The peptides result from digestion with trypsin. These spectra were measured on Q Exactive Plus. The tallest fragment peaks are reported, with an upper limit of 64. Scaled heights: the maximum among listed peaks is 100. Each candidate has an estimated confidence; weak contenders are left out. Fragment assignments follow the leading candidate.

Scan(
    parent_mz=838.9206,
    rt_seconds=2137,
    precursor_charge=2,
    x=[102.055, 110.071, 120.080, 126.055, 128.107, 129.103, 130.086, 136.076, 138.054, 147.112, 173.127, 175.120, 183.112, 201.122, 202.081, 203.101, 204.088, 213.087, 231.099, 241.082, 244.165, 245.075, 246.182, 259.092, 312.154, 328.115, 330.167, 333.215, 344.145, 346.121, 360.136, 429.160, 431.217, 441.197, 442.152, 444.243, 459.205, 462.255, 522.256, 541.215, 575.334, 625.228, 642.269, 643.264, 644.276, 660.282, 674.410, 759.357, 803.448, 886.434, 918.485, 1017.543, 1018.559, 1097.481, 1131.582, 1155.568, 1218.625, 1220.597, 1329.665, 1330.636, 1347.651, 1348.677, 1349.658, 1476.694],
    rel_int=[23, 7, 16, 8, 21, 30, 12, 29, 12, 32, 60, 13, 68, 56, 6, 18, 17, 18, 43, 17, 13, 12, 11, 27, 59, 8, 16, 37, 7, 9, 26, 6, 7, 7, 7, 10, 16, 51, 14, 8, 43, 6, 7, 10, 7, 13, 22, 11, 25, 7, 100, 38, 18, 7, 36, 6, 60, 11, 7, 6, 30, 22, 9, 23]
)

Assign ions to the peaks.
  102.055 E immonium
  129.103 y1-H2O
  130.086 y1-NH3
  147.112 y1
  173.127 a2
  183.112 b2-H2O
  201.122 b2
  202.081 SN internal
  203.101 TE-CO internal
  213.087 TE-H2O internal
  231.099 TE internal
  241.082 EE-H2O internal
  245.075 DE internal
  246.182 y2
  259.092 EE internal
  312.154 b3-H2O
  328.115 EES-H2O internal
  330.167 b3
  333.215 y3
  344.145 VDE internal
  346.121 EES internal
  360.136 TEE internal
  441.197 b4-H2O
  444.243 y4-H2O
  459.205 b4
  462.255 y4
  575.334 y5
  642.269 b6-H2O
  643.264 b6-NH3
  660.282 b6
  674.410 y6
  759.357 b7
  803.448 y7
  918.485 y8
  1017.543 y9
  1131.582 y10
  1218.625 y11
  1329.665 y12-H2O
  1330.636 y12-NH3
  1347.651 y12
  1476.694 y13

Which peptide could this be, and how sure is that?
VTEESNVDEVIESVK
Confidence in the match: firm

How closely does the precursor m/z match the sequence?
Compared with the calculated m/z (838.9149), the error amounts to +6.8 ppm.

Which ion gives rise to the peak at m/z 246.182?
For m/z 246.182, the assignment is y2: the last 2 residues (VK), charge 1+.